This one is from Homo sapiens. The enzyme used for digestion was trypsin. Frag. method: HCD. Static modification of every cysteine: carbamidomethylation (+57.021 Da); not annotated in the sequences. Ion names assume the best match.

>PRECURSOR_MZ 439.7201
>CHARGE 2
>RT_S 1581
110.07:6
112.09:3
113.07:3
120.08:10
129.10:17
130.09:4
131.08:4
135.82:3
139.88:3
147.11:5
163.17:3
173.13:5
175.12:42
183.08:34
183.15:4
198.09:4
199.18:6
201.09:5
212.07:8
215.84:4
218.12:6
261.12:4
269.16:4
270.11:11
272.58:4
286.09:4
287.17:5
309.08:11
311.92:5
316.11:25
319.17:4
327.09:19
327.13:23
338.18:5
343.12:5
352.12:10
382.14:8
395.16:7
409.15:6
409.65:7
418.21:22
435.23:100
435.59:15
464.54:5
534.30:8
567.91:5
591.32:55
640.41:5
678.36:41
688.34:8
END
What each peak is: y1 +R = 175.12, y2 +Y = 338.18, y3 +P = 435.23, y4 +V = 534.30, y5 +G = 591.32, y6 +S = 678.36, b2 +(+42.01)-SA = 201.09, y3-NH3 = 418.21, b2-H2O = 183.08, b3-H2O = 270.11, b4-H2O = 327.13, int(PY) = 261.12, imm R-NH3 = 112.09
Putative IDs:
1) (+42.01)-SASGVPYR, probability 99%
Mods: acetylation on the N-terminus; Molecular formula: C38H59N11O13; Theoretical neutral mass: 877.4294 Da; Cleavages seen: 6 of 7; Protein match: NIPA-like protein 3 (NIPAL3, Q6P499); Organism: Homo sapiens